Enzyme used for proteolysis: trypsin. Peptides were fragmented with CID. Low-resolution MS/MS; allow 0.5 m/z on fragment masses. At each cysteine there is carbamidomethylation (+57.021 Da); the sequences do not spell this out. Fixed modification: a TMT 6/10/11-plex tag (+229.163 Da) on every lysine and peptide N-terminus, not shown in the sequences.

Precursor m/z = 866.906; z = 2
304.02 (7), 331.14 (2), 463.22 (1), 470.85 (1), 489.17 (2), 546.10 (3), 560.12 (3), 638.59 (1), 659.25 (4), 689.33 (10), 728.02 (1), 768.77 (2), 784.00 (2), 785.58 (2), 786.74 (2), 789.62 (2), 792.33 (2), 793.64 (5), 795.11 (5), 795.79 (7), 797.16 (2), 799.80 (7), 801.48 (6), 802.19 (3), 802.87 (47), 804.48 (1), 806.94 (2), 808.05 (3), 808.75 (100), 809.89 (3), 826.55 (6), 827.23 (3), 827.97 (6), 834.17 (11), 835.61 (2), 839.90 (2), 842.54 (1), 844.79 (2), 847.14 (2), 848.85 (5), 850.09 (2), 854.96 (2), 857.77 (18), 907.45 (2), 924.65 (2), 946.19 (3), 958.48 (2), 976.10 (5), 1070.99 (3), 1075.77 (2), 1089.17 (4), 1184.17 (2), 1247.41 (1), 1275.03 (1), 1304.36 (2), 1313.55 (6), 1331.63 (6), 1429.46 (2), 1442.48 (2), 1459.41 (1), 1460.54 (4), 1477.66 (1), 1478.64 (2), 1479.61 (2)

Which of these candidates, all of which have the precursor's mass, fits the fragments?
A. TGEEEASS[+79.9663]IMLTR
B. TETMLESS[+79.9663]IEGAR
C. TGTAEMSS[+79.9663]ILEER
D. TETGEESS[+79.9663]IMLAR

C, sequence TGTAEMSS[+79.9663]ILEER.

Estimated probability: 0.98
Annotation: 857.77 [parent-H2O++]; 689.33 [b5+]; 304.02 [y2+]; 1331.63 [b11-H3PO4+]; 659.25 [y5+]; 1460.54 [b12-H3PO4+]; 560.12 [b4+]; 946.19 [y8-H3PO4+]; 802.19 [b6-H2O+]; 546.10 [y4+]; 1304.36 [y12-H3PO4+]; 331.14 [b1+]; 792.33 [a6+]; 489.17 [b3+]; 1247.41 [y11-H3PO4+]